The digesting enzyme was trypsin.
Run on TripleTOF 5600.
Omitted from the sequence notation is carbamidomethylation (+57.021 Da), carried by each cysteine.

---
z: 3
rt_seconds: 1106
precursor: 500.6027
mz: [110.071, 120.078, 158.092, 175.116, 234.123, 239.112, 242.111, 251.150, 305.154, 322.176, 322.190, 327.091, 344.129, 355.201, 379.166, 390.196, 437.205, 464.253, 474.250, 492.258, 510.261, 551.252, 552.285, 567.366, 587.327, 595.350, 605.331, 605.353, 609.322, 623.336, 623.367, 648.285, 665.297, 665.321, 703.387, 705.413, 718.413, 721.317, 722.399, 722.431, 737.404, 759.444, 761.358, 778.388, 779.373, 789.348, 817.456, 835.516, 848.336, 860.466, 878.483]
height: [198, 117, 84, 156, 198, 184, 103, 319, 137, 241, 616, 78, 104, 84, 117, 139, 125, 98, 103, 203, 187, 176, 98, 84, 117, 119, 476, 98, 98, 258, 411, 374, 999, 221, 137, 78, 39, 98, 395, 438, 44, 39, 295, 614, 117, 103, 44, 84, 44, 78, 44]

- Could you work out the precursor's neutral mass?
  1498.786 Da, calculated as (m/z − 1.00728) × 3.

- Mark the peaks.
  {"175.12": "y(1) +R", "322.19": "y(2) +F", "551.25": "y(4) +ND", "665.30": "y(5) +N", "778.39": "y(6) +L", "251.15": "b(2) +LH", "510.26": "b(5) +TGT", "722.43": "b(7) +LV", "835.52": "b(8) +L", "158.09": "y(1)-NH3", "648.29": "y(5)-NH3", "761.36": "y(6)-NH3", "492.26": "b(5)-H2O", "605.33": "b(6)-H2O", "239.11": "HT internal", "110.07": "imm H", "120.08": "imm F"}

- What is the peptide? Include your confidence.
  LHTGTLVLNNDFR, probability 0.99

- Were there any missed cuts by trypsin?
  It has none.

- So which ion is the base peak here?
  At m/z 665.297 the ion is y(5), which denotes the last 5 residues (NNDFR), charge 1+.

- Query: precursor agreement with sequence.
  Theoretical m/z 500.6037; mass error -2.0 ppm.

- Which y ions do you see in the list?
  y1, y2, y4, y5 and y6.